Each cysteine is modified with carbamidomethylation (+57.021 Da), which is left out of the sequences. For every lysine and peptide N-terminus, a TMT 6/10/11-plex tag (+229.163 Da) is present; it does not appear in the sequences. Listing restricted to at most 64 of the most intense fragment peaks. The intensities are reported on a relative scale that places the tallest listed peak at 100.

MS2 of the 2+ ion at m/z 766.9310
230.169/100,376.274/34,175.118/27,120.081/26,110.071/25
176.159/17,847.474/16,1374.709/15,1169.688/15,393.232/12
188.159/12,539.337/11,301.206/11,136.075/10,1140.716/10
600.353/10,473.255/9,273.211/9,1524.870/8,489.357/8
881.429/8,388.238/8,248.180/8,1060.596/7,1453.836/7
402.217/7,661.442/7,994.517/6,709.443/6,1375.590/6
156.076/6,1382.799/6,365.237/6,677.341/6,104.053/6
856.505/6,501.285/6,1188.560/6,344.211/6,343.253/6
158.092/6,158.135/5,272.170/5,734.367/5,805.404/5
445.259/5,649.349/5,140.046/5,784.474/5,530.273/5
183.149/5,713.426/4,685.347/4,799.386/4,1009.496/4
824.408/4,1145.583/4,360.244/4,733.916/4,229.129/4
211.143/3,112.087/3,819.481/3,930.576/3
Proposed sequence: NEGFFGLYK
How sure: confident
Modified residues: only the fixed ones
Calculated mass: 1531.8441 Da
Precursor error: +2.2 ppm
Intensity explained: 41%
Bonds covered: 8 of 8
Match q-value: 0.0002
Protein match: Mitochondrial carnitine/acylcarnitine carrier protein (NEMVEDRAFT_v1g242628, A7S3K4)
Protein's organism: Nematostella vectensis
Residues the ladder does not order: none
Fragment annotation: 376.274 -> y1; 539.337 -> y2; 709.443 -> y4; 856.505 -> y5; 1060.596 -> y7; 344.211 -> b1; 473.255 -> b2; 530.273 -> b3; 677.341 -> b4; 824.408 -> b5; 881.429 -> b6; 994.517 -> b7; 445.259 -> a2; 649.349 -> a4; 120.081 -> immonium F; 136.075 -> immonium Y; 230.169 -> whole tag

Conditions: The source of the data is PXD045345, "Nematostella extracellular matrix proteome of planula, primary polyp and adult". The sample comes from Nematostella vectensis. Sample details: material: decellularized mesoglea (extracellular matrix). Proteins were digested with trypsin. MS/MS acquired on Q Exactive.